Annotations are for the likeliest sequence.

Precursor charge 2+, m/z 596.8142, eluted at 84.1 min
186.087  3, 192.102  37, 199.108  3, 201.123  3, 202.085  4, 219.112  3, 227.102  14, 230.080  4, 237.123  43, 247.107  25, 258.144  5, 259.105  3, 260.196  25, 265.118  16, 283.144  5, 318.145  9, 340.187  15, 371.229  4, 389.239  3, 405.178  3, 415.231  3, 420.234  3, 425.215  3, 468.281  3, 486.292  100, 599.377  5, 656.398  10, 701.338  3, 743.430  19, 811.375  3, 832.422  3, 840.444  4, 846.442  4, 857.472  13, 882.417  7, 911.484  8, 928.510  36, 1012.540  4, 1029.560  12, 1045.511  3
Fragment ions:
260.196 y2
389.239 y3
486.292 y4
599.377 y5
656.398 y6
743.430 y7
857.472 y8
928.510 y9
1029.560 y10
265.118 b2
371.229 y3-18
468.281 y4-18
840.444 y8-17
420.234 y8-18(2+)
911.484 y9-17
1012.540 y10-17
247.107 b2-18
318.145 b3-18
237.123 a2
186.087 internal AN
199.108 internal PE-28
227.102 internal PE
258.144 internal SGI
259.105 internal NSG
340.187 internal IPE
Best hit: YTANSGIPELK
ID confidence: high
PTMs: none | Elemental formula: C53H85N13O18 | Monoisotopic mass: 1191.6136 Da | Precursor error: +0.2 ppm | Cleavages seen: 9 of 10 | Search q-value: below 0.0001 | Species: Chlorobaculum tepidum | Precursor neutral mass: 1191.614 Da

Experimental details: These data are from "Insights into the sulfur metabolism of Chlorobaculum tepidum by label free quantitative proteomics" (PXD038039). Material from Chlorobaculum tepidum TLS was analysed. Experimental condition: material: whole cell lysate; time: 20 hours post incubation. Digest: trypsin. Which fragmentation method? HCD.